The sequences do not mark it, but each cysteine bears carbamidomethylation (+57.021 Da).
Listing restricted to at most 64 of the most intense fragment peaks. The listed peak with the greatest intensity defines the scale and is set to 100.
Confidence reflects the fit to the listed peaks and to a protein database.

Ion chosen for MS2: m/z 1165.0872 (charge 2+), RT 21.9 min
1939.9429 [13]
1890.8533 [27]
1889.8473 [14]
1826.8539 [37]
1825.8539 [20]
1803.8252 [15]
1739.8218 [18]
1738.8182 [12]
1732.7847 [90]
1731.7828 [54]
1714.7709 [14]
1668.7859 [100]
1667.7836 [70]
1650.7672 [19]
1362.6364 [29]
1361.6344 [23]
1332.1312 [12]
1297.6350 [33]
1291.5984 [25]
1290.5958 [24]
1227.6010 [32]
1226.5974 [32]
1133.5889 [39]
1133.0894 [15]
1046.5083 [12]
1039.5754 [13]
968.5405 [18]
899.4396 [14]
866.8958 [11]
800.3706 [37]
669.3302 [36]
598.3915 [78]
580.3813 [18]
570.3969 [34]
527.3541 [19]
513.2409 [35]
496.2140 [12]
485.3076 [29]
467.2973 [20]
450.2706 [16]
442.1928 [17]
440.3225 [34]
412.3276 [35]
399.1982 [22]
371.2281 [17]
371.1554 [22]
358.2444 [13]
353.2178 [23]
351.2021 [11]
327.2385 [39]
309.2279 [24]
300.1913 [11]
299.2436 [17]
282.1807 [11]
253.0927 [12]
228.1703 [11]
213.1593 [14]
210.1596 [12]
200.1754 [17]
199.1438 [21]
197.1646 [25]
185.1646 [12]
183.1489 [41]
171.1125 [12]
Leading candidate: KVVISAPSADAPM[Oxidation]FVMGVNHDK
Probability: 99%
Modifications: oxidation on M13
Calculated monoisotopic mass: 2328.1606 Da
Share of listed intensity explained: 77%
Bonds covered: 13 of 21
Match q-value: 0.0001
Organism: Acetivibrio thermocellus
Measured neutral mass: 2328.160 Da
Order not fixed by the main ion series: K1-V2, P7-D10, P12-M13, G17-V18, H20-K22
Peak labels: a2 at 200.1754 | b2-H2O at 210.1596 | b2 at 228.1703 | int(VIS-H2O) at 282.1807 | a3 at 299.2436 | int(VIS) at 300.1913 | b3-H2O at 309.2279 | b3 at 327.2385 | int(PSAD) at 371.1554 | int(VISA) at 371.2281 | y3 at 399.1982 | a4 at 412.3276 | b4 at 440.3225 | int(PSADA) at 442.1928 | y4-NH3 at 496.2140 | y4 at 513.2409 | b5 at 527.3541 | a6 at 570.3969 | b6-H2O at 580.3813 | b6 at 598.3915 | y6 at 669.3302 | y7 at 800.3706 | y8 at 899.4396 | b10 at 968.5405 | b11 at 1039.5754 | y9 at 1046.5083 | prec-CH4SO(2+) at 1133.0894 | y11-CH4SO at 1226.5974 | y11-CH4SO M+1 at 1227.6010 | y11 at 1290.5958 | y11 M+1 at 1291.5984 | y12-CH4SO at 1297.6350 | y12 at 1361.6344 | y12 M+1 at 1362.6364 | y16-CH4SO at 1667.7836 | y16-CH4SO M+1 at 1668.7859 | y16 at 1731.7828 | y16 M+1 at 1732.7847 | y17-CH4SO at 1738.8182 | y17-CH4SO M+1 at 1739.8218 | y18-CH4SO at 1825.8539 | y18-CH4SO M+1 at 1826.8539 | y18 at 1889.8473 | y18 M+1 at 1890.8533

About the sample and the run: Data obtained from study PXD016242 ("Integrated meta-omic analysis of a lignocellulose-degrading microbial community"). Sample conditions: organism: SEM1b microbial consortium (Ruminiclostridium thermocellum, Coprothermobacter proteolyticus, Methanothermobacter thermautotrophicus and others); material: cells from culture; medium: spruce cellulose medium; time: 13 h. enzyme=trypsin. MS instrument: Q Exactive | fragmentation: HCD.